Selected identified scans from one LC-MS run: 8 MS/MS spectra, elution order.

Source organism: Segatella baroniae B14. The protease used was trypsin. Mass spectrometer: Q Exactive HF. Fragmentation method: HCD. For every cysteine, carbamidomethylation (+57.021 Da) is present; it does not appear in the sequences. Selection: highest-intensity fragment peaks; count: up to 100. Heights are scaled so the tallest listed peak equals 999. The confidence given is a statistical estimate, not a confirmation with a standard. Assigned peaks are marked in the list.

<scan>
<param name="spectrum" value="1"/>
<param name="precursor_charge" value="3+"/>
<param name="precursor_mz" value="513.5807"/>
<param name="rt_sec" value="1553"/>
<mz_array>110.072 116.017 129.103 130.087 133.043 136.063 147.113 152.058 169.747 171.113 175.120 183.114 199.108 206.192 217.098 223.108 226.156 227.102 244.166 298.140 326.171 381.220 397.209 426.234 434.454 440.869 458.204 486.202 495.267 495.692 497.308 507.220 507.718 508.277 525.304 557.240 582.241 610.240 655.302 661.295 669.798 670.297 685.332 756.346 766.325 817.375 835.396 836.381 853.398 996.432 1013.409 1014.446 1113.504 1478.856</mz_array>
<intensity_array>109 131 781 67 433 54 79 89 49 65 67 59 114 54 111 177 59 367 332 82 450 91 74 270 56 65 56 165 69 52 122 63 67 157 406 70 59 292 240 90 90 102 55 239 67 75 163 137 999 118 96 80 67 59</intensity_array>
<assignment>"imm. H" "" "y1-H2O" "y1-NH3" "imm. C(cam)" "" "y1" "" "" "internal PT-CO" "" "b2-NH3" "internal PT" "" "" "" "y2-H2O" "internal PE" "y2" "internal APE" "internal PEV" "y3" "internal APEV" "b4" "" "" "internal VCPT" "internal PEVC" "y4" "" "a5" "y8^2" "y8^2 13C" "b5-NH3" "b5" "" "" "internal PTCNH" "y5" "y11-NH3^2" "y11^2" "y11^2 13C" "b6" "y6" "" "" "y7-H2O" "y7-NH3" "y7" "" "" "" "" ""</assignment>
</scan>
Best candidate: KAPEVCPTCNHPK with an M+1 precursor (confidence 0.99)
Formula: C64H104N20O20S2 | Share of listed intensity explained: 81% | Measured neutral mass: 1537.720 Da (M+1 peak) | Order not fixed by the main ion series: K1-A2, P3-E4

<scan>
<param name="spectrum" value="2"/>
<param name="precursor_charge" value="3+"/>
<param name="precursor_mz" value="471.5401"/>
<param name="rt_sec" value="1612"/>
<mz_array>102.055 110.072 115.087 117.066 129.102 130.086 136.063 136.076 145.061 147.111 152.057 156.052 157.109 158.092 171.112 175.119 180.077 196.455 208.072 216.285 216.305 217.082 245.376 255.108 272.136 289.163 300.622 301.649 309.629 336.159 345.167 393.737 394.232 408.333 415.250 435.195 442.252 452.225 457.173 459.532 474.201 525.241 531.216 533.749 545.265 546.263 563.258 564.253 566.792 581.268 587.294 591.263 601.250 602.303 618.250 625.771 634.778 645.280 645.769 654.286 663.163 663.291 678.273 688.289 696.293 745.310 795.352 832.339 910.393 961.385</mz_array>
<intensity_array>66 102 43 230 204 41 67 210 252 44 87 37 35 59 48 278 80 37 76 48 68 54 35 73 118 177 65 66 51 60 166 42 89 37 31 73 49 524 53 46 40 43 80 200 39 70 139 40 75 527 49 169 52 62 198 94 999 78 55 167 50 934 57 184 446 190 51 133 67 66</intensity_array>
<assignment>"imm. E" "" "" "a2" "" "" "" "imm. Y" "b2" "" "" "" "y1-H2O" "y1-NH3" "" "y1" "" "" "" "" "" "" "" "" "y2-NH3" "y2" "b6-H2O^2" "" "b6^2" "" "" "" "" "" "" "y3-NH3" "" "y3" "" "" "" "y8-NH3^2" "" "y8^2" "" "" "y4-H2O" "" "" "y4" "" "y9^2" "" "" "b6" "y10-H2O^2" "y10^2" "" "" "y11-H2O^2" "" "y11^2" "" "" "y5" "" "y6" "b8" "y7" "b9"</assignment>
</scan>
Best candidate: SGSDRDVDEYNR (confidence 0.99)
Formula: C55H85N19O25 | Precursor error: +1.5 ppm | Share of listed intensity explained: 69% | Measured neutral mass: 1411.598 Da | Peptide ends: one end was not made by the enzyme | Order not fixed by the main ion series: none

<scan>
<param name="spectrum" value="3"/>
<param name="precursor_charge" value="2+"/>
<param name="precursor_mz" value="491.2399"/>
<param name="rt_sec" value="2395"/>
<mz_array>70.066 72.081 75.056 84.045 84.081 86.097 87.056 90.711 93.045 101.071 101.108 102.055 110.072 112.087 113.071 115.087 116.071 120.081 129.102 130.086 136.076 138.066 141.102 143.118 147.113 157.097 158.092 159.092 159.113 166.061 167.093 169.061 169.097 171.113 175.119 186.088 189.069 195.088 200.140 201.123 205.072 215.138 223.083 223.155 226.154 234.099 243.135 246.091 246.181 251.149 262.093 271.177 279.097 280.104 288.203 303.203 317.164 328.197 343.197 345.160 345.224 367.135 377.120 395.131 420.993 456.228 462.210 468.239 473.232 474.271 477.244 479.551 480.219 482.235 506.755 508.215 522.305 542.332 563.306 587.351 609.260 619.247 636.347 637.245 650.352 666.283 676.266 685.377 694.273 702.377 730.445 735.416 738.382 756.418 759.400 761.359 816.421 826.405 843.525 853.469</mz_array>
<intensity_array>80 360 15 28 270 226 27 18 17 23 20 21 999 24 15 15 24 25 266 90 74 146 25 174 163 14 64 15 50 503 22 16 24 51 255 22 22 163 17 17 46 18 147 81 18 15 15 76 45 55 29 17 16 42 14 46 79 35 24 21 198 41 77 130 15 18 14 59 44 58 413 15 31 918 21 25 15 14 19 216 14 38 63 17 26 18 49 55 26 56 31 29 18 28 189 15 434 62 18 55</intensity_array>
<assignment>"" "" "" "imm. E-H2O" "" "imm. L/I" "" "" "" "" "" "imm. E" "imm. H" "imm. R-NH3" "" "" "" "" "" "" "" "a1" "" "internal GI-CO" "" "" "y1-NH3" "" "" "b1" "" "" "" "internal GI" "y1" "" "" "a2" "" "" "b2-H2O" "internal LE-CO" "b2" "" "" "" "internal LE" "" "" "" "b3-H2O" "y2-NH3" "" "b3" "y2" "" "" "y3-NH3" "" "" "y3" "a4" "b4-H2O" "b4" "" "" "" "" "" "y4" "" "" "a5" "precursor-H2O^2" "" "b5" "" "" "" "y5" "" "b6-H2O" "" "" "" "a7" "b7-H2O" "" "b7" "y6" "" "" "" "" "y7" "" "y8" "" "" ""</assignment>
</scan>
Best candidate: [Formyl]-HGGDLEGIR (confidence 0.90)
Formula: C40H64N14O15 | Precursor error: -2.4 ppm | Share of listed intensity explained: 63% | Measured neutral mass: 980.465 Da | Order not fixed by the main ion series: none

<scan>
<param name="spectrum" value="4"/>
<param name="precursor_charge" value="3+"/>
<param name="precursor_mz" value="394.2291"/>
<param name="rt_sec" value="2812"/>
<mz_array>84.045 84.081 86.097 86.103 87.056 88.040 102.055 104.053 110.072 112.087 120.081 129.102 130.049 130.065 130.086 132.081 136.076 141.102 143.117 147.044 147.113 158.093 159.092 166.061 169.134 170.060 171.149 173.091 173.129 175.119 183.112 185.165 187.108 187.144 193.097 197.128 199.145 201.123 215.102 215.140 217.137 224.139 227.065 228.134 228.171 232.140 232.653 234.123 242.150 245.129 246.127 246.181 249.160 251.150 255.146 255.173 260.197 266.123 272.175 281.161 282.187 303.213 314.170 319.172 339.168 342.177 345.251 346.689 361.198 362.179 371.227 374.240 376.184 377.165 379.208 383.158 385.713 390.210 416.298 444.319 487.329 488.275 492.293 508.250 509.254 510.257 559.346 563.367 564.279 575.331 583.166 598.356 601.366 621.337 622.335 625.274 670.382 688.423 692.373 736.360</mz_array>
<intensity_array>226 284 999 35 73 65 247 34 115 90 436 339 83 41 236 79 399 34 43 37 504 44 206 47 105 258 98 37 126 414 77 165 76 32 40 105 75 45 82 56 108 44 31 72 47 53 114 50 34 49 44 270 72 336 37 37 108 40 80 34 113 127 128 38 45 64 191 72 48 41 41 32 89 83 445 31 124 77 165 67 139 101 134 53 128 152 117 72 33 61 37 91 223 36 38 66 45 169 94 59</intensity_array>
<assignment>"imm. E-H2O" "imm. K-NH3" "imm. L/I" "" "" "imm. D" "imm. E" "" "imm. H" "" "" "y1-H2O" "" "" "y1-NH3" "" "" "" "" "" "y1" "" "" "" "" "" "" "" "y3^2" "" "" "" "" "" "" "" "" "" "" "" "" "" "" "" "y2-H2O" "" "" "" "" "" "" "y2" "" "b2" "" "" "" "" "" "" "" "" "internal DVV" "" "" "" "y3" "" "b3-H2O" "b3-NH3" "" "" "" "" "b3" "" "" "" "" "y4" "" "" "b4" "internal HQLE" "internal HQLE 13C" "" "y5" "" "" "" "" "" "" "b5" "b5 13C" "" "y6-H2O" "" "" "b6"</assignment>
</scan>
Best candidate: IHQLEDVVVK with an M+1 precursor (confidence 0.99)
Formula: C53H90N14O16 | Share of listed intensity explained: 44% | Measured neutral mass: 1179.665 Da (M+1 peak) | Order not fixed by the main ion series: I1-H2

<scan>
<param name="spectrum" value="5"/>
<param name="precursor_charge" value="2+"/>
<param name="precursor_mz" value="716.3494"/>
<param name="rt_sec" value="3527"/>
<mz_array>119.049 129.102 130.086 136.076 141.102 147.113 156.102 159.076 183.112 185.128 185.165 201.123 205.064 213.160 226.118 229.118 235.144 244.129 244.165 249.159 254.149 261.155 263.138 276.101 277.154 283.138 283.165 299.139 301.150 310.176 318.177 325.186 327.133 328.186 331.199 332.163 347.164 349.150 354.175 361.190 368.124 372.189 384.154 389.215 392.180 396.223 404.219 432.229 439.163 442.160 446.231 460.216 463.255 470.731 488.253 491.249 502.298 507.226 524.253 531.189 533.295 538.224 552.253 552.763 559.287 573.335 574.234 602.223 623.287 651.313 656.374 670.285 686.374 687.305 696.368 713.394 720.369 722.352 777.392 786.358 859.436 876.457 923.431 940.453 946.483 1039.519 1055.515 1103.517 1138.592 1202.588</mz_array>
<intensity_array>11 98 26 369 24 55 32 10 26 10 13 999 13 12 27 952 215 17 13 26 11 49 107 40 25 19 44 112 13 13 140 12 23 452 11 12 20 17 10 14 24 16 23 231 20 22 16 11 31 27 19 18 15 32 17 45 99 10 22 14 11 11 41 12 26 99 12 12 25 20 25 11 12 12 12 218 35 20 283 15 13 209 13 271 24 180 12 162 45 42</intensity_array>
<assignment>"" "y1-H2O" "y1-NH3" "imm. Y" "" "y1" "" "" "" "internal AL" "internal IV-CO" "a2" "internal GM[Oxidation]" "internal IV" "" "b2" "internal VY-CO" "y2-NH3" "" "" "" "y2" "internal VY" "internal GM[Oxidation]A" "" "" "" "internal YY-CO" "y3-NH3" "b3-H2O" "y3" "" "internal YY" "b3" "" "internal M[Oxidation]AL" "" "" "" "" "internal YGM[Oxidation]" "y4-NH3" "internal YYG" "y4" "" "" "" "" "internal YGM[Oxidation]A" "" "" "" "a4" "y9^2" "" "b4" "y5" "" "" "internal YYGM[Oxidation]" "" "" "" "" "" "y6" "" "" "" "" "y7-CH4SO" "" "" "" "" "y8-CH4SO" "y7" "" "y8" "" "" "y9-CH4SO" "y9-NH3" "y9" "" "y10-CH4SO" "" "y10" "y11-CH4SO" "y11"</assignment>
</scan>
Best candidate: DIVYYGM[Oxidation]ALAGNK with an M+1 precursor (confidence 0.99)
Formula: C64H99N15O20S | Share of listed intensity explained: 88% | Measured neutral mass: 1430.684 Da (M+1 peak) | Order not fixed by the main ion series: D1-I2

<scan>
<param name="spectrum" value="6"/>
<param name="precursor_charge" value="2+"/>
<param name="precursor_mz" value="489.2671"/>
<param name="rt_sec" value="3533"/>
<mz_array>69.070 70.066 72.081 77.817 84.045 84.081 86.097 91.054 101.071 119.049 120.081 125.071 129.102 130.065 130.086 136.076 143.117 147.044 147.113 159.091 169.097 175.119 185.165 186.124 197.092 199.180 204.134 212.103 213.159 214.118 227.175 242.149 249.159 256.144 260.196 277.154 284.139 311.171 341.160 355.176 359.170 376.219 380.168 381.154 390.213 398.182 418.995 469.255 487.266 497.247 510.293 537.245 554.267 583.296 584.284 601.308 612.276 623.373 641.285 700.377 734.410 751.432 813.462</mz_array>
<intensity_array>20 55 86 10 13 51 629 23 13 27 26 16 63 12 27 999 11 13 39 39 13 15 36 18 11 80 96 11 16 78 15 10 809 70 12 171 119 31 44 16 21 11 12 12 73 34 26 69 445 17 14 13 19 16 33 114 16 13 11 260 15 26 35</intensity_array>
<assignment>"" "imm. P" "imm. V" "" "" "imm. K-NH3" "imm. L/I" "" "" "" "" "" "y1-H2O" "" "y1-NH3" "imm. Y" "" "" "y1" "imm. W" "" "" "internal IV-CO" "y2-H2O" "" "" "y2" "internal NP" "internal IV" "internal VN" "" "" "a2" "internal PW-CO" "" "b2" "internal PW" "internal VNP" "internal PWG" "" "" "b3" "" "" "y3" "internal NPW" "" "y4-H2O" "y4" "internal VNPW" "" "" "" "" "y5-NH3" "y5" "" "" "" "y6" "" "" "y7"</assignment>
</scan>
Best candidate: YIVNPWGK with an M+1 precursor (confidence 0.99)
Formula: C48H69N11O11 | Share of listed intensity explained: 89% | Measured neutral mass: 976.520 Da (M+1 peak) | Order not fixed by the main ion series: none

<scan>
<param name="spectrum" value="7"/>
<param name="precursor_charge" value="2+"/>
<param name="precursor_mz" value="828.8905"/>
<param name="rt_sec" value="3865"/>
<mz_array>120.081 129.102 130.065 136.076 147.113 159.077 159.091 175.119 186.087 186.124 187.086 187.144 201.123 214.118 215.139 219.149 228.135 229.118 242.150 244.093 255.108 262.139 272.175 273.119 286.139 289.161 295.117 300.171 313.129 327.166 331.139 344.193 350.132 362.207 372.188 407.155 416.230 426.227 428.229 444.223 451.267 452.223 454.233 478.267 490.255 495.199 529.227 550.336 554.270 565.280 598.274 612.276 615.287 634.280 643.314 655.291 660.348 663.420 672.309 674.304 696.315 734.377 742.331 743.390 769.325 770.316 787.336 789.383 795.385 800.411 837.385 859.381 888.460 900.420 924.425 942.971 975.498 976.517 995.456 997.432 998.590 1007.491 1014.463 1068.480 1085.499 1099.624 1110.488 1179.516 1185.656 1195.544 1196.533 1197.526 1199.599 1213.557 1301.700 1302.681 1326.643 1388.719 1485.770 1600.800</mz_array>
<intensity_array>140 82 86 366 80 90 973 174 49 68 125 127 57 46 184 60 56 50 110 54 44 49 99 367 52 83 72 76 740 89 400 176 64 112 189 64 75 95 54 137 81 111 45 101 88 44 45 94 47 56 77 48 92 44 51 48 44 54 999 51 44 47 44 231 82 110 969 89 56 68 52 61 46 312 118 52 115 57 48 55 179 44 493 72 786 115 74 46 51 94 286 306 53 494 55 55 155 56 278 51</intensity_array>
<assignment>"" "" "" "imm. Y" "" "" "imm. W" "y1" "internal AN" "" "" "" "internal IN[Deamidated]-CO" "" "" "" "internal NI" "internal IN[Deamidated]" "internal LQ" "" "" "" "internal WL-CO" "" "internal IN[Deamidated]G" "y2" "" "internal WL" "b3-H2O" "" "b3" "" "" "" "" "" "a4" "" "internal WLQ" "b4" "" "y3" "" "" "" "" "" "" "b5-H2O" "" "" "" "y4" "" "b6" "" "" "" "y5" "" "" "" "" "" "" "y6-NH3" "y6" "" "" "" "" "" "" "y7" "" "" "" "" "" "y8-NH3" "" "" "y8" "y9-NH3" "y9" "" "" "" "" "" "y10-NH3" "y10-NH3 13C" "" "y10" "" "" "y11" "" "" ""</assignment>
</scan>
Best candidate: GSWLQANIN[Deamidated]GYYNR (confidence 0.99)
Formula: C74H105N21O23 | Precursor error: -1.7 ppm | Share of listed intensity explained: 61% | Measured neutral mass: 1655.766 Da | Order not fixed by the main ion series: G1-W3

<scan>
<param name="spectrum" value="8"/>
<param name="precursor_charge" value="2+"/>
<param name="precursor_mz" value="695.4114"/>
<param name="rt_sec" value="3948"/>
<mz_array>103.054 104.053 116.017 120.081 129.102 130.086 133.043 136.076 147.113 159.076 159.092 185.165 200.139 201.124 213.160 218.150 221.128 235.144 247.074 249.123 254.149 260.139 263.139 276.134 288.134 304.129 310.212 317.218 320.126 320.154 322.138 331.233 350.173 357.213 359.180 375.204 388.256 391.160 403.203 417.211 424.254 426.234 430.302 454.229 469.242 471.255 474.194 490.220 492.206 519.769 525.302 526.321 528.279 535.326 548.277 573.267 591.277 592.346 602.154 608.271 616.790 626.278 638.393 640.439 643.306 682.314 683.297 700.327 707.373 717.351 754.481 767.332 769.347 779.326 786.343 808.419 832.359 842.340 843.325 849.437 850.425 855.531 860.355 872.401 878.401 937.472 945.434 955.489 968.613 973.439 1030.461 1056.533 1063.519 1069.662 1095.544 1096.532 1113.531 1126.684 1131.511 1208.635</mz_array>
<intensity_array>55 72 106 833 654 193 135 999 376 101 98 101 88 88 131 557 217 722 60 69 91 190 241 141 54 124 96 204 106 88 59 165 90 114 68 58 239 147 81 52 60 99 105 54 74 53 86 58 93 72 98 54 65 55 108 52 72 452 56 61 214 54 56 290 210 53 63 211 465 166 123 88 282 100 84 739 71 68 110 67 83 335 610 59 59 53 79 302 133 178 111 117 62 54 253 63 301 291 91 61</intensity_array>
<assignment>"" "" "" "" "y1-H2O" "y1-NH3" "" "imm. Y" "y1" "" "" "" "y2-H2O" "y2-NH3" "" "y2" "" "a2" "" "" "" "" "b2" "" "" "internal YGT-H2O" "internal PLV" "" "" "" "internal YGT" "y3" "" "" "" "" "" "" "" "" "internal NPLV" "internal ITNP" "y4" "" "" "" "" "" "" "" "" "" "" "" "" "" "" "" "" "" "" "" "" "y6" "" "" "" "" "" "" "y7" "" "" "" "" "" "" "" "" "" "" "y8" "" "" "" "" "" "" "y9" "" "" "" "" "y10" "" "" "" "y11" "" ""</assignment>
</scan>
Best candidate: VYGTITNPLVIAK with an M+1 precursor (confidence 0.99)
Formula: C65H109N15O18 | Share of listed intensity explained: 35% | Measured neutral mass: 1388.808 Da (M+1 peak) | Order not fixed by the main ion series: V1-Y2, P8-L9